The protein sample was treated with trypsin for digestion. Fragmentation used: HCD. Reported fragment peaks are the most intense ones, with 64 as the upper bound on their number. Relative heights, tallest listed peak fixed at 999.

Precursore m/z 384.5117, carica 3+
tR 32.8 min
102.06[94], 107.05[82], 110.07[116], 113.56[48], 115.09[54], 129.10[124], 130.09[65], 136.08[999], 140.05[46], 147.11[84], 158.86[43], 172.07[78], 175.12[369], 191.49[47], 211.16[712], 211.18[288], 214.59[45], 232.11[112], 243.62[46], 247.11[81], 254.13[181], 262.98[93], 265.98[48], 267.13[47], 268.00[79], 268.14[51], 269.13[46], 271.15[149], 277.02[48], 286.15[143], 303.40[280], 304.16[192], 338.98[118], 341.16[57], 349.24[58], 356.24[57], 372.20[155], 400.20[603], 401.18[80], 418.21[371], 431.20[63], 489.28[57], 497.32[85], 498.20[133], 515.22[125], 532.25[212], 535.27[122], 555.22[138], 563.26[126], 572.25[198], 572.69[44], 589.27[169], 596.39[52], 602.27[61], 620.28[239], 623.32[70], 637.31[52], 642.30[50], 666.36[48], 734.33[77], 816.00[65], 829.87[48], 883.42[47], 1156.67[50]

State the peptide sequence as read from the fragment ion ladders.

The precursor ion (m/z 384.5117, charge 3+) has a neutral mass of 1150.513 Da.

We read the y series from the C-terminus, starting from water plus a proton (19.018):
y1 175.12: +156.10 = R
y2 304.16: +129.04 = E
y3 418.21: +114.05 = N
y4 532.25: +114.04 = N
y5 589.27: +57.02 = G
Difference between MH+ and the last y ion: 562.25 = a stretch that the mass alone does not identify

Reading the b ions from the N-terminus, with a proton (1.007) as the start:
b2 271.15: +270.14 = a gap that fits N + R (order open)
b3 400.20: +129.05 = E
b4 563.26: +163.06 = Y
b5 620.28: +57.02 = G
b6 734.33: +114.05 = N
The whole peptide (MH+ - H2O) lies 399.18 above the last b ion, matching a stretch that the mass alone does not identify

Result: [gap 270.14]EYGNNER, incomplete where a mass is shown.

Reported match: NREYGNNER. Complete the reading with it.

270.14: NR, 270.144 by calculation
Calculated mass 1150.512 Da; observed 1150.513 Da.

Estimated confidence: firm, 99%
Labelled peaks:
102.06 → immonium E
136.08 → immonium Y
172.07 → internal GN
175.12 → y_1
254.13 → b_2-NH3
271.15 → b_2
286.15 → y_2-H2O
304.16 → y_2
372.20 → a_3
400.20 → b_3
401.18 → y_3-NH3
418.21 → y_3
515.22 → y_4-NH3
532.25 → y_4
535.27 → a_4
563.26 → b_4
572.25 → y_5-NH3
589.27 → y_5
602.27 → b_5-H2O
620.28 → b_5
734.33 → b_6